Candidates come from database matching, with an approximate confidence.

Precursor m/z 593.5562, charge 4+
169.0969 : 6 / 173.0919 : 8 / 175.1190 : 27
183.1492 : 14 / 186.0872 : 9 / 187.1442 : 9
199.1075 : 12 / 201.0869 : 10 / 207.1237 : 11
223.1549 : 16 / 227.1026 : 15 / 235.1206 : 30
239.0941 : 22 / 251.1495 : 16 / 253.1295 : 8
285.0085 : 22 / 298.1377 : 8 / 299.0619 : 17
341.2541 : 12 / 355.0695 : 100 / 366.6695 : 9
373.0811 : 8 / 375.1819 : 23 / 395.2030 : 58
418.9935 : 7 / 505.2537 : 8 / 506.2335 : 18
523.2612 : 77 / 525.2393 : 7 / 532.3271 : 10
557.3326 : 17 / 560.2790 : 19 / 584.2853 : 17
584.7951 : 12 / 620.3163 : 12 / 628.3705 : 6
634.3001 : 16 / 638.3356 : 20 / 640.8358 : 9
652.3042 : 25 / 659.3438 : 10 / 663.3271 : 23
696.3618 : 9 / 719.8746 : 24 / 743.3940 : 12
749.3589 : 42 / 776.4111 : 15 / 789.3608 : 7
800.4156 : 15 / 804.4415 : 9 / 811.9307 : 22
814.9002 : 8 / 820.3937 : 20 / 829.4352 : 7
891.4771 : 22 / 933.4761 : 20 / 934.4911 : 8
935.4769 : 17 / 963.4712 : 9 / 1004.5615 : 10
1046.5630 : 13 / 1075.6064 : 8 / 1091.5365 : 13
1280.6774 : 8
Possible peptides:
  KIVSEADGYQPHLIAPEQGYR (99%)
Modifications: none
Share of listed intensity explained: 65%
Labelled peaks: 523.2612: y4 | 395.2030: y3 | 749.3589: y6 | 235.1206: internal-PH | 175.1190: y1 | 652.3042: y5 | 719.8746: b13 2+ | 663.3271: b12 2+ | 375.1819: y6 2+ | 811.9307: b15 2+ | 820.3937: y7 | 933.4761: y8 | 506.2335: y4-NH3 | 557.3326: b5 | 935.4769: a9 | 251.1495: internal-HL | 223.1549: internal-HL-CO | 634.3001: y5-H2O | 227.1026: internal-PE | 776.4111: b14 2+ | 800.4156: b8 | 1091.5365: b10 | 1046.5630: y9 | 341.2541: b3 | 743.3940: b7 | 199.1075: internal-PE-CO | 207.1237: internal-PH-CO | 532.3271: internal-PHLIA | 201.0869: internal-EA | 640.8358: y11 2+ | 696.3618: y12-NH3 2+ | 963.4712: b9 | 366.6695: y6-NH3 2+ | 186.0872: internal-QG | 298.1377: internal-APE | 505.2537: y4-H2O | 173.0919: internal-EA-CO | 1280.6774: y11 | 628.3705: b6 | 169.0969: internal-AP

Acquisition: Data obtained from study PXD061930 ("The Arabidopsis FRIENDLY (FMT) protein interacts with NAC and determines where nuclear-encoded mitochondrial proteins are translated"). Sample: Arabidopsis thaliana. Sample conditions: material: seedlings; time: 8 days growth, 6 h biotin labelling; medium: liquid medium; extract: streptavidin-purified biotinylated proteins, on-bead trypsin digest. Proteins were digested with trypsin. The mass spectrometer was Q Exactive Plus.